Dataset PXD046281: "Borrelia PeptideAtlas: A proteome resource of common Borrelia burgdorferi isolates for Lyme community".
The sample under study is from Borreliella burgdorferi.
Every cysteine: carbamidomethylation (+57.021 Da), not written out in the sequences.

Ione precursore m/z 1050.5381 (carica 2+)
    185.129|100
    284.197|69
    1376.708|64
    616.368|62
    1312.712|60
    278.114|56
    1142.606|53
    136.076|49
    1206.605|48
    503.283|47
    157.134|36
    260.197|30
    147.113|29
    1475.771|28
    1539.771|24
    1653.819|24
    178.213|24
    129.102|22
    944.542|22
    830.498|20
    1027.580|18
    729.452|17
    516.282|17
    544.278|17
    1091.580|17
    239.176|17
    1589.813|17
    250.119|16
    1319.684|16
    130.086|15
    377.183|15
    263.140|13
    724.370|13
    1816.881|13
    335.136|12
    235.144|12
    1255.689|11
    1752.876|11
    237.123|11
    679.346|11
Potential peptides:
1) ALVYNYGIDM(+15.99)NTILNELK 0.99
Formula: C94H150N22O30S
Calculated mass: 2099.0609 Da
Precursor error: +0.4 ppm
Intensity explained: 93%
Backbone bonds with an ion: 15 of 17
Order taken from the database: A1-L2, N15-E16
Fragment annotation: 129.102: y1-H2O+, 130.086: y1-NH3+, 136.076: Imm-Y, 147.113: y1+, 157.134: a2+, 185.129: b2+, 235.144: internal VY-CO, 250.119: internal YN-CO, 260.197: y2+, 263.140: internal VY, 278.114: internal YN, 284.197: b3+, 335.136: internal NYG, 377.183: internal VYN, 503.283: y4+, 544.278: b5-NH3+, 616.368: y5+, 724.370: b6+, 729.452: y6+, 830.498: y7+, 944.542: y8+, 1027.580: y9-CH4SO+, 1091.580: y9+, 1142.606: y10-CH4SO+, 1206.605: y10+, 1255.689: y11-CH4SO+, 1312.712: y12-CH4SO+, 1319.684: y11+, 1376.708: y12+, 1475.771: y13-CH4SO+, 1539.771: y13+, 1589.813: y14-CH4SO+, 1653.819: y14+, 1752.876: y15-CH4SO+, 1816.881: y15+